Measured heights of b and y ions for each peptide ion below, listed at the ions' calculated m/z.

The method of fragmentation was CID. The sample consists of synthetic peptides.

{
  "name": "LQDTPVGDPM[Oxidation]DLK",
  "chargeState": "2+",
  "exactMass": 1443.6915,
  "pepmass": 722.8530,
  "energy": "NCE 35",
  "Mz": [242.150, 260.197, 357.177, 375.224, 396.184, 445.718, 458.225, 494.244, 522.259, 544.768, 555.277, 602.282, 619.312, 654.346, 666.311, 711.367, 734.339, 791.360, 826.394, 890.429, 923.447, 987.482, 1070.482, 1088.529, 1185.509, 1203.556, 1298.593, 1331.615],
  "height": [0.12, 0.05, 0.10, 0.01, 0.01, 0.01, 0.24, 0.03, 0.01, 0.02, 0.04, 0.01, 0.48, 0.09, 0.02, 0.02, 0.05, 0.29, 0.19, 0.04, 0.04, 1.00, 0.02, 0.13, 0.13, 0.33, 0.04, 0.01],
  "assignment": ["b2", "y2", "b3", "y3", "y7²⁺", "y8²⁺", "b4", "y9²⁺", "y4", "y10²⁺", "b5", "y11²⁺", "y5", "b6", "y12²⁺", "b7", "y6", "y7", "b8", "y8", "b9", "y9", "b10", "y10", "b11", "y11", "b12", "y12"]
}

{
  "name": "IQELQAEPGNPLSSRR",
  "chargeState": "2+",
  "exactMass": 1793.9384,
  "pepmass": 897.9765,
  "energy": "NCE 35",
  "Mz": [331.220, 371.193, 418.252, 484.277, 492.273, 505.284, 556.794, 592.313, 612.335, 618.368, 656.342, 683.372, 712.884, 715.421, 777.405, 812.415, 829.464, 841.434, 886.485, 909.468, 966.489, 983.538, 1080.532, 1112.581, 1177.585, 1183.618, 1290.669, 1311.676, 1377.701, 1424.760, 1464.733, 1553.803, 1620.834],
  "height": [0.01, 0.16, 0.01, 0.05, 0.26, 0.02, 0.02, 0.04, 0.03, 0.01, 0.06, 0.06, 0.65, 0.10, 0.15, 0.23, 0.03, 0.07, 0.04, 0.01, 1.00, 0.96, 0.04, 0.04, 0.01, 0.05, 0.01, 0.01, 0.01, 0.01, 0.01, 0.01, 0.18],
  "assignment": ["y2", "b3", "y3", "b4", "y9²⁺", "y4", "y10²⁺", "y11²⁺", "b5", "y5", "y12²⁺", "b6", "y13²⁺", "y6", "y14²⁺", "b7", "y7", "y15²⁺", "y8", "b8", "b9", "y9", "b10", "y10", "b11", "y11", "b12", "y12", "b13", "y13", "b14", "y14", "b15"]
}

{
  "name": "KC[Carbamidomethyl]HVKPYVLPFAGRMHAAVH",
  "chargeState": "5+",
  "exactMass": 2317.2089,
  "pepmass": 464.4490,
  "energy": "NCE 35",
  "Mz": [156.077, 178.764, 199.113, 218.457, 222.444, 250.807, 255.145, 263.134, 267.643, 274.478, 289.133, 293.485, 305.162, 317.164, 326.182, 327.181, 333.163, 338.185, 366.187, 375.879, 397.219, 408.230, 411.214, 426.192, 439.724, 457.239, 457.253, 469.256, 475.243, 506.773, 523.610, 525.260, 534.278, 548.777, 551.973, 563.315, 595.653, 597.303, 611.842, 641.340, 653.355, 665.319, 677.368, 685.376, 688.698, 703.380, 721.720, 730.712, 749.405, 750.408, 784.911, 821.420, 827.456, 833.438, 878.441, 892.976, 897.485, 913.471, 947.019, 949.478, 1012.540, 1125.624, 1193.600],
  "height": [0.08, 0.01, 0.01, 0.01, 0.01, 0.01, 0.02, 0.02, 0.01, 0.01, 0.02, 0.01, 0.01, 0.07, 0.02, 0.10, 0.01, 0.03, 0.01, 0.19, 0.06, 0.11, 0.09, 0.05, 0.18, 0.02, 0.02, 0.01, 0.58, 0.47, 0.01, 0.12, 0.02, 1.00, 0.02, 0.63, 0.03, 0.88, 0.14, 0.05, 0.08, 0.02, 0.01, 0.13, 0.01, 0.05, 0.01, 0.01, 0.01, 0.01, 0.01, 0.01, 0.01, 0.01, 0.01, 0.01, 0.01, 0.01, 0.01, 0.01, 0.01, 0.01, 0.01],
  "assignment": ["y1", "y5³⁺", "y4²⁺", "b5³⁺", "y6³⁺", "b6³⁺", "y2", "b4²⁺", "y5²⁺", "y7³⁺", "b2", "y8³⁺", "b7³⁺", "y9³⁺", "y3", "b5²⁺", "y6²⁺", "b8³⁺", "y10³⁺", "b9³⁺", "y4", "b10³⁺", "y7²⁺", "b3", "y8²⁺", "b7²⁺", "b11³⁺", "y13³⁺", "y9²⁺", "b8²⁺", "y14³⁺", "b4", "y5", "y10²⁺", "b14³⁺", "b9²⁺", "b15³⁺", "y11²⁺", "b10²⁺", "b16³⁺", "b5", "y6", "y18³⁺", "b11²⁺", "b18³⁺", "y13²⁺", "b19³⁺", "y19³⁺", "b13²⁺", "b6", "y14²⁺", "y7", "b14²⁺", "y15²⁺", "y8", "b15²⁺", "y16²⁺", "b7", "y17²⁺", "y9", "b8", "b9", "y11"]
}

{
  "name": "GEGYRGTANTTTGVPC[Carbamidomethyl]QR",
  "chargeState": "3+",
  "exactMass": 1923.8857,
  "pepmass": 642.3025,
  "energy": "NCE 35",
  "Mz": [187.071, 232.108, 244.093, 280.634, 282.132, 303.178, 330.168, 361.167, 407.156, 409.203, 453.707, 459.727, 463.208, 504.231, 510.251, 554.755, 560.261, 563.257, 567.272, 602.791, 620.279, 633.789, 653.314, 659.329, 681.825, 683.323, 716.351, 721.326, 731.850, 759.876, 792.363, 811.865, 817.398, 841.407, 869.918, 906.406, 918.446, 1007.454, 1019.494, 1108.502, 1204.574, 1209.549, 1266.571, 1365.639],
  "height": [0.01, 0.01, 0.01, 0.13, 0.01, 0.01, 0.01, 0.01, 0.01, 0.04, 0.01, 0.01, 0.03, 0.03, 0.01, 0.10, 1.00, 0.01, 0.01, 0.01, 0.02, 0.09, 0.01, 0.06, 0.01, 0.77, 0.24, 0.01, 0.01, 0.01, 0.01, 0.01, 0.16, 0.01, 0.01, 0.01, 0.03, 0.02, 0.01, 0.02, 0.01, 0.01, 0.01, 0.04],
  "assignment": ["b2", "y3²⁺", "b3", "y4²⁺", "b5²⁺", "y2", "y5²⁺", "b7²⁺", "b4", "y7²⁺", "b9²⁺", "y8²⁺", "y3", "b10²⁺", "y9²⁺", "b11²⁺", "y4", "b5", "y10²⁺", "y11²⁺", "b6", "b13²⁺", "y12²⁺", "y5", "y13²⁺", "b14²⁺", "y6", "b7", "b15²⁺", "y14²⁺", "b8", "b16²⁺", "y7", "y15²⁺", "y16²⁺", "b9", "y8", "b10", "y9", "b11", "y11", "b12", "b13", "b14"]
}

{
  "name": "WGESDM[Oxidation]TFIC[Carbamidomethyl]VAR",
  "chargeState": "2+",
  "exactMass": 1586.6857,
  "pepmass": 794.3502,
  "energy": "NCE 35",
  "Mz": [244.108, 246.156, 345.224, 373.151, 383.207, 460.183, 505.255, 507.249, 564.762, 575.210, 608.278, 618.339, 672.800, 701.310, 722.245, 765.408, 823.293, 866.455, 970.361, 1013.491, 1083.445, 1128.518, 1215.550, 1243.476, 1342.544, 1344.592, 1401.614, 1413.581],
  "height": [0.04, 0.10, 0.09, 0.11, 0.01, 0.03, 1.00, 0.02, 0.02, 0.17, 0.04, 0.56, 0.07, 0.08, 0.09, 0.52, 0.06, 0.28, 0.10, 0.32, 0.21, 0.16, 0.33, 0.04, 0.07, 0.04, 0.05, 0.08],
  "assignment": ["b2", "y2", "y3", "b3", "y6²⁺", "b4", "y4", "y8²⁺", "y9²⁺", "b5", "y10²⁺", "y5", "y11²⁺", "y12²⁺", "b6", "y6", "b7", "y7", "b8", "y8", "b9", "y9", "y10", "b10", "b11", "y11", "y12", "b12"]
}

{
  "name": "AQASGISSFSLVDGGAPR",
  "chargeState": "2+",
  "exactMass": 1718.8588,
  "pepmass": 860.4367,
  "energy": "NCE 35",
  "Mz": [271.140, 272.172, 343.209, 358.172, 400.230, 415.194, 436.235, 457.252, 528.278, 553.285, 572.279, 596.801, 615.310, 653.344, 671.347, 681.854, 702.342, 725.370, 760.889, 784.431, 824.918, 849.410, 871.463, 936.442, 1018.532, 1049.526, 1105.564, 1148.595, 1192.596, 1263.622, 1305.680, 1320.643, 1362.701, 1377.664, 1448.702, 1449.733, 1520.770, 1545.754],
  "height": [0.02, 0.13, 0.06, 0.02, 0.06, 0.02, 0.01, 0.32, 0.14, 0.02, 0.50, 0.01, 0.07, 0.01, 0.33, 0.01, 0.05, 0.03, 0.19, 0.20, 0.02, 0.10, 0.46, 0.06, 0.33, 0.10, 0.37, 0.17, 1.00, 0.14, 0.09, 0.02, 0.15, 0.06, 0.20, 0.25, 0.10, 0.01],
  "assignment": ["b3", "y2", "y3", "b4", "y4", "b5", "y9²⁺", "y5", "b6", "y11²⁺", "y6", "y12²⁺", "b7", "y13²⁺", "y7", "y14²⁺", "b8", "y15²⁺", "y16²⁺", "y8", "y17²⁺", "b9", "y9", "b10", "y10", "b11", "y11", "b12", "y12", "b13", "y13", "b14", "y14", "b15", "b16", "y15", "y16", "b17"]
}

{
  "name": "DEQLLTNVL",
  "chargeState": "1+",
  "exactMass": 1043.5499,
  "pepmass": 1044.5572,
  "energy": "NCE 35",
  "Mz": [345.213, 373.135, 446.261, 486.219, 559.345, 599.304, 672.429, 700.351, 800.488, 814.394, 913.463, 929.530],
  "height": [0.01, 0.01, 0.01, 0.02, 0.01, 0.07, 0.01, 0.06, 0.02, 0.04, 1.00, 0.01],
  "assignment": ["y3", "b3", "y4", "b4", "y5", "b5", "y6", "b6", "y7", "b7", "b8", "y8"]
}

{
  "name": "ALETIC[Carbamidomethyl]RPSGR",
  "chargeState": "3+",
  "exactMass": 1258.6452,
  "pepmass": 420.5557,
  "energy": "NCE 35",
  "Mz": [160.090, 175.119, 185.128, 208.616, 232.140, 286.667, 314.171, 319.172, 366.682, 415.219, 416.225, 423.224, 471.247, 473.748, 528.303, 538.269, 543.274, 572.326, 594.811, 688.333, 732.357, 844.435, 845.441],
  "height": [0.01, 0.03, 0.83, 0.02, 0.01, 0.12, 0.17, 0.03, 0.49, 0.01, 0.03, 0.01, 0.02, 1.00, 0.09, 0.01, 0.02, 0.01, 0.09, 0.02, 0.01, 0.01, 0.01],
  "assignment": ["y3²⁺", "y1", "b2", "y4²⁺", "y2", "y5²⁺", "b3", "y3", "y6²⁺", "b4", "y4", "y7²⁺", "b8²⁺", "y8²⁺", "b5", "y9²⁺", "b10²⁺", "y5", "y10²⁺", "b6", "y6", "b7", "y7"]
}

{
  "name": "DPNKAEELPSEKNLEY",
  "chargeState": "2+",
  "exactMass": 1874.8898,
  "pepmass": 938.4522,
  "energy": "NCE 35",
  "Mz": [311.124, 327.130, 424.208, 449.219, 455.225, 490.240, 526.262, 538.251, 541.262, 611.304, 655.305, 666.346, 711.343, 726.852, 775.391, 783.394, 784.347, 795.388, 832.412, 847.915, 880.939, 897.431, 979.473, 994.484, 1081.516, 1092.557, 1210.559, 1221.600, 1338.654, 1350.642, 1421.679, 1452.697, 1549.774, 1565.781, 1663.817, 1694.823],
  "height": [0.01, 0.01, 0.01, 0.01, 0.02, 0.01, 0.02, 0.01, 0.01, 0.01, 0.03, 0.06, 0.01, 0.02, 0.08, 0.12, 0.09, 0.02, 0.09, 0.31, 1.00, 0.30, 0.49, 0.01, 0.01, 0.13, 0.05, 0.05, 0.04, 0.05, 0.08, 0.01, 0.02, 0.01, 0.01, 0.01],
  "assignment": ["y2", "b3", "y3", "b8²⁺", "b4", "y8²⁺", "b5", "y4", "b10²⁺", "y10²⁺", "b6", "y5", "y12²⁺", "b13²⁺", "y13²⁺", "b14²⁺", "b7", "y6", "y14²⁺", "b15²⁺", "y15²⁺", "b8", "y8", "b9", "b10", "y9", "b11", "y10", "b12", "y11", "y12", "b13", "y13", "b14", "y14", "b15"]
}

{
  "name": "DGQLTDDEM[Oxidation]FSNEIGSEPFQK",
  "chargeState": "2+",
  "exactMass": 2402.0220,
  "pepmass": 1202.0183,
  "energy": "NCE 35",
  "Mz": [414.198, 422.240, 515.246, 519.293, 618.299, 630.273, 648.335, 735.367, 745.300, 765.351, 792.389, 874.342, 887.385, 905.473, 944.899, 995.423, 1021.378, 1034.515, 1051.965, 1115.994, 1144.505, 1148.558, 1168.446, 1235.590, 1255.478, 1369.521, 1382.659, 1498.564, 1529.694, 1611.648, 1658.737, 1668.669, 1755.701, 1773.764, 1884.744, 1888.791, 1981.797, 1989.838],
  "height": [0.01, 0.03, 0.04, 0.82, 0.01, 0.09, 0.10, 0.18, 0.05, 0.01, 1.00, 0.06, 0.02, 0.30, 0.01, 0.08, 0.11, 0.15, 0.09, 0.06, 0.09, 0.26, 0.22, 0.29, 0.10, 0.09, 0.20, 0.30, 0.13, 0.45, 0.12, 0.08, 0.06, 0.09, 0.33, 0.09, 0.02, 0.04],
  "assignment": ["b4", "y3", "b5", "y4", "y11²⁺", "b6", "y5", "y6", "b7", "y13²⁺", "y7", "b8", "y15²⁺", "y8", "y16²⁺", "y17²⁺", "b9", "y9", "y18²⁺", "y19²⁺", "y20²⁺", "y10", "b10", "y11", "b11", "b12", "y12", "b13", "y13", "b14", "y14", "b15", "b16", "y15", "b17", "y16", "b18", "y17"]
}

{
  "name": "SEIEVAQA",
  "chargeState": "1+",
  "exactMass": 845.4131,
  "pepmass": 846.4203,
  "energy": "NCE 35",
  "Mz": [289.151, 330.166, 388.219, 459.209, 517.262, 558.277, 629.314, 630.346, 757.373],
  "height": [0.01, 0.06, 0.06, 0.16, 0.05, 0.66, 0.95, 0.09, 1.00],
  "assignment": ["y3", "b3", "y4", "b4", "y5", "b5", "b6", "y6", "b7"]
}